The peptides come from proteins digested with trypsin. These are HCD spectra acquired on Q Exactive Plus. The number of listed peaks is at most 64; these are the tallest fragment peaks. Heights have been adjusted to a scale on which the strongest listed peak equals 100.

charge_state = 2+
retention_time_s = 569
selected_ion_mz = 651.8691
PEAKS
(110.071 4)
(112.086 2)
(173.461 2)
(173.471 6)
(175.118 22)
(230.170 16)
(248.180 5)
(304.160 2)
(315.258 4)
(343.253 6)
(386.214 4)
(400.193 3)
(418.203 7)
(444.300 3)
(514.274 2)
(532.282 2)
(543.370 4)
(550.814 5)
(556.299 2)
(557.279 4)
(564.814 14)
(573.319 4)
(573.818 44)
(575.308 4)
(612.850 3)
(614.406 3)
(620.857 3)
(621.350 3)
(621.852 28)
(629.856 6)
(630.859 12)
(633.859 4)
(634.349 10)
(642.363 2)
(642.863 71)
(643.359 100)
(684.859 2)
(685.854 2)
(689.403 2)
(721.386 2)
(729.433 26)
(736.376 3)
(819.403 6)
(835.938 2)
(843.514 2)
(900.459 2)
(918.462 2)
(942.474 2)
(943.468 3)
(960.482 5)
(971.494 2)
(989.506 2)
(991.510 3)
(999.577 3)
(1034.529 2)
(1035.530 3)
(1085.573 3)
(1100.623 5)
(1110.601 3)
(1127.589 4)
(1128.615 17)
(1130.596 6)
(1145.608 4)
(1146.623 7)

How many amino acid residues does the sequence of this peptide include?
Number of residues: 9.

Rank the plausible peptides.
#1 [+229.1629]-LTVADRNER: 0.99

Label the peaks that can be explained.
- precursor-NH3^2, 643.359
- precursor-H2O^2, 642.863
- b5, 729.433
- y1, 175.118
- b8, 1128.615
- whole tag, 230.170
- b8^2, 564.814
- y3, 418.203
- b1, 343.253
- y8, 960.482
- a8, 1100.623
- y4-NH3, 557.279
- a1, 315.258
- b3, 543.370
- b4, 614.406
- b8-H2O, 1110.601
- y3-H2O, 400.193
- b2, 444.300
- b7, 999.577
- y8-H2O, 942.474
- imm R-NH3, 112.086
- y2, 304.160
- y4-H2O, 556.299

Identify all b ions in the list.
b1, b2, b3, b4, b5, b7 and b8.